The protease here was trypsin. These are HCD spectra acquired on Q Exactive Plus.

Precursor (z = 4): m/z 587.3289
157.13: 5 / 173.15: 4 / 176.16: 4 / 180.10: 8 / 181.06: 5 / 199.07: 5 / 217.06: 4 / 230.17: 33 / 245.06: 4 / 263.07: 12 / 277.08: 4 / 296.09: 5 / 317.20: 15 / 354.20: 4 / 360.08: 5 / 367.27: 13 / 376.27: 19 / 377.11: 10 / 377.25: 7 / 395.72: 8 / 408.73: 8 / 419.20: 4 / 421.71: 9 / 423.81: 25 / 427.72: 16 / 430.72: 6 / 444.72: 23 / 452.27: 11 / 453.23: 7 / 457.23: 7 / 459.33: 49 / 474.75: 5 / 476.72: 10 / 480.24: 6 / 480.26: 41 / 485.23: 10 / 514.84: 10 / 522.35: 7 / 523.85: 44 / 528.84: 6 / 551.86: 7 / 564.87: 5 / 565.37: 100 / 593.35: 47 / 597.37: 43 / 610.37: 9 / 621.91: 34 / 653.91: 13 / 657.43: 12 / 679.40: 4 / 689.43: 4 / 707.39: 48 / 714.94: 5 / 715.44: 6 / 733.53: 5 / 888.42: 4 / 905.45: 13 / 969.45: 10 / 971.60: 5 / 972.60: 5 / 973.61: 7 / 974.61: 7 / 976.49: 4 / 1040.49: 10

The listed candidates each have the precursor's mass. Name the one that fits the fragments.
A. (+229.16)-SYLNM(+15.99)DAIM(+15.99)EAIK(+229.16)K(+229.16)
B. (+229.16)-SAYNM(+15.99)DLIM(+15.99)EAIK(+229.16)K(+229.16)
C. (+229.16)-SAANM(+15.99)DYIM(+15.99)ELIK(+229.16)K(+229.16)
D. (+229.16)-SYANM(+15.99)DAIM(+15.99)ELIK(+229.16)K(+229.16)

Pick A, (+229.16)-SYLNM(+15.99)DAIM(+15.99)EAIK(+229.16)K(+229.16). The b and y ions that match come to 15 for A, 10 for B, 5 for C and 6 for D.

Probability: 99%
Annotated peaks:
y6-CH4SO++: 565.37
y4++: 459.33
b4: 707.39
b3: 593.35
y5++: 523.85
y6++: 597.37
b2: 480.26
y7-CH4SO++: 621.91
whole tag: 230.17
y3++: 423.81
y1: 376.27
b1: 317.20
b6-CH4SO: 905.45
y2++: 367.27
y7++: 653.91
int M(+15.99)D: 263.07
y8-CH4SO++: 657.43
a2: 452.27
y5-H2O++: 514.84
b7: 1040.49
int NM(+15.99)D: 377.11
b6: 969.45
y2: 733.53
y8++: 689.43
a4: 679.40
int M(+15.99)E: 277.08
b7-CH4SO: 976.49